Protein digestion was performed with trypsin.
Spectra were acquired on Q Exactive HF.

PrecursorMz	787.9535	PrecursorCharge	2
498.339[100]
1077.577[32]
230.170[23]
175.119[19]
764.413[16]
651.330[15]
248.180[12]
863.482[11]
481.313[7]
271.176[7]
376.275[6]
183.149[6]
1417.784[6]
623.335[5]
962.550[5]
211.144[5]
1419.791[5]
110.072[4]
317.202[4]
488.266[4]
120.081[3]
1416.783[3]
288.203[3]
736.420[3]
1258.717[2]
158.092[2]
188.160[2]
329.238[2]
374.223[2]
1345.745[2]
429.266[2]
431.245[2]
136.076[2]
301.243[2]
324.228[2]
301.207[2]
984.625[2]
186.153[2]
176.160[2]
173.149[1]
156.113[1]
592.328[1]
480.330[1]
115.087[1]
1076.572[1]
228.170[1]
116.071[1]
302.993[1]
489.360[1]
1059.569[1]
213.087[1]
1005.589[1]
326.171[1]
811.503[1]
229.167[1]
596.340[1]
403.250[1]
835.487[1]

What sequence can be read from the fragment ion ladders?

Neutral mass 1573.892 Da (precursor m/z 787.9535, 2+).

Here is the y series, read from the C-terminus and starting from water plus a proton (19.018):
y1 175.119: +156.101 = R
y2 288.203: +113.084 = L/I
y4 498.339: +210.136 = a mass that would fit L/I + P
y? 811.503: +313.164 = an unresolved gap
y? 1258.717: +447.214 = an unresolved gap
From the final y ion to the whole peptide (MH+): 316.18 = S with the terminal +229.16

b ladder as read from the N-terminus, with a proton (1.007) as the base:
b1 317.202: +316.195 = S with the terminal +229.16
b2 374.223: +57.021 = G
b3 431.245: +57.022 = G
b4 488.266: +57.021 = G
b5 651.330: +163.064 = Y
b6 764.413: +113.083 = L/I
b7 863.482: +99.069 = V
b8 962.550: +99.068 = V
b9 1077.577: +115.027 = D

These steps get as far as [+229.1629]-SGGGYLVVD[210.136]LR, leaving the gaps open. L = Leu or Ile.

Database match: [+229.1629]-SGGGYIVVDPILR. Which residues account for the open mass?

- PI: calculated 210.137, observed 210.136
Whole peptide: calculated 1573.903 Da, measured 1573.892.

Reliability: 99%
Annotation: 175.119: y(1); 288.203: y(2); 498.339: y(4); 811.503: y(7); 1258.717: y(12); 317.202: b(1); 374.223: b(2); 431.245: b(3); 488.266: b(4); 651.330: b(5); 764.413: b(6); 863.482: b(7); 962.550: b(8); 1077.577: b(9); 158.092: y(1)-NH3; 271.176: y(2)-NH3; 480.330: y(4)-H2O; 481.313: y(4)-NH3; 596.340: y(5)-NH3; 1059.569: b(9)-H2O; 403.250: a(3); 623.335: a(5); 736.420: a(6); 835.487: a(7); 183.149: internal PI-CO; 211.144: internal PI; 213.087: internal DP; 324.228: internal PIL; 326.171: internal DPI; 136.076: imm. Y; 230.170: tag ion